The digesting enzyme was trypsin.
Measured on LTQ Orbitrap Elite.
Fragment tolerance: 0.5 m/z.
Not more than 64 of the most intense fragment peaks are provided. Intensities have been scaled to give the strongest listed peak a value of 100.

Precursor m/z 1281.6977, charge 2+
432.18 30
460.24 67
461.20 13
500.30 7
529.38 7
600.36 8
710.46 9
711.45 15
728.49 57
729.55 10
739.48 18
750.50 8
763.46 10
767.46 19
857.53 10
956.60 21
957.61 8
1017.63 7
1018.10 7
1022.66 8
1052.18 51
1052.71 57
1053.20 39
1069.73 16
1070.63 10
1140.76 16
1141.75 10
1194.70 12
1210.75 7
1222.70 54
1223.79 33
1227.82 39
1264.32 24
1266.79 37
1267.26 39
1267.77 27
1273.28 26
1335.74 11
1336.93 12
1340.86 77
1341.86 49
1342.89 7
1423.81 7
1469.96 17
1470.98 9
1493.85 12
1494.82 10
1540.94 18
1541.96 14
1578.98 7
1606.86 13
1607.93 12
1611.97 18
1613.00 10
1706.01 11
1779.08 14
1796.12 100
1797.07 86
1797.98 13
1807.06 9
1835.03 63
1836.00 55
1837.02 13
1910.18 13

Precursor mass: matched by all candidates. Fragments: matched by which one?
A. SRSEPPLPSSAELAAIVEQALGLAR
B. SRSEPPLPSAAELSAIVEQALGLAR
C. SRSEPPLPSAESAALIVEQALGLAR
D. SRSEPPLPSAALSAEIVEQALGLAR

It's B: SRSEPPLPSAAELSAIVEQALGLAR. Ion matches (b and y): 19 for A, 26 for B, 19 for C and 20 for D.

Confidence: 0.99
Ions assigned:
460.24 b(4)
461.20 b(4)+i
600.36 y(6)
710.46 y(7)-18
711.45 y(7)-17
728.49 y(7)
729.55 y(7)+i
739.48 a(7)
750.50 b(7)-17
767.46 b(7)
857.53 y(8)
956.60 y(9)
957.61 y(9)+i
1017.63 b(20)^2
1022.66 b(10)
1052.18 y(21)^2
1069.73 y(10)
1070.63 y(10)+i
1140.76 y(11)
1141.75 y(11)+i
1194.70 a(12) or b(24)^2
1210.75 y(12)-17
1222.70 b(12)
1223.79 b(12)+i
1227.82 y(12)
1335.74 b(13)
1336.93 b(13)+i
1340.86 y(13)
1341.86 y(13)+i
1469.96 y(14)
1470.98 y(14)+i
1493.85 b(15)
1494.82 b(15)+i
1540.94 y(15)
1541.96 y(15)+i
1578.98 a(16)
1606.86 b(16)
1607.93 b(16)+i
1611.97 y(16)
1613.00 y(16)+i
1706.01 b(17)
1779.08 y(18)-17
1796.12 y(18)
1797.07 y(18)+i
1807.06 a(18)
1835.03 b(18)
1836.00 b(18)+i